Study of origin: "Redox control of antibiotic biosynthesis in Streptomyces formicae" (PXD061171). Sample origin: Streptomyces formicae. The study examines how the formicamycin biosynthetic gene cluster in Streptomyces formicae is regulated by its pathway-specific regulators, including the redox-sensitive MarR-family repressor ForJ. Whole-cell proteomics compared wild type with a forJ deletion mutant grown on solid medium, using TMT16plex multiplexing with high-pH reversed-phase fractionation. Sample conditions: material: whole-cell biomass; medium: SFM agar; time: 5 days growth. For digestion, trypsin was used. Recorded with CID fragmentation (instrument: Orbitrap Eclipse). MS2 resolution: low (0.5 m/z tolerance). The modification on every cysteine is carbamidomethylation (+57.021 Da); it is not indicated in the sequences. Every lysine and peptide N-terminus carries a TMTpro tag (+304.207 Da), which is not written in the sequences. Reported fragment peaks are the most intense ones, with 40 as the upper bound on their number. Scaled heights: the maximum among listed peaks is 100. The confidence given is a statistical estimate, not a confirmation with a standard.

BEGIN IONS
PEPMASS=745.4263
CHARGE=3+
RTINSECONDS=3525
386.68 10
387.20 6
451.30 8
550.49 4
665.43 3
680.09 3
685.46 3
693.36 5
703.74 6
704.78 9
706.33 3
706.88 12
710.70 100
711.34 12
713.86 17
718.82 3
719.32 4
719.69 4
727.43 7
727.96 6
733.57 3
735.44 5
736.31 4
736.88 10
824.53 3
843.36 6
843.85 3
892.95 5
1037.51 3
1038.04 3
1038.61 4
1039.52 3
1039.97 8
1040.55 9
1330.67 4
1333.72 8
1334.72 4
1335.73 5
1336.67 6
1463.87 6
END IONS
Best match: VRPDGVTAPVDSADVK
Match confidence: 90%
PTMs: only the fixed ones
Formula: C85[13C]14H166N22[15N]4O31
Calculated mass: 2233.2563 Da
Precursor mass error: +0.3 ppm
Explained intensity: 19%
From protein: Uncharacterized protein (KY5_1008, A0A291Q3F3)
Position in protein: 437-452
Organism: Streptomyces formicae
Measured neutral mass: 2233.257 Da
Order not fixed by the main ion series: V1-D4, V6-P9, V10-D11
Interpreted peaks:
386.68 → b4++
451.30 → y1
550.49 → y2
665.43 → y3
703.74 → y11++
706.88 → b11++
736.88 → y4
843.36 → b14++
1037.51 → y7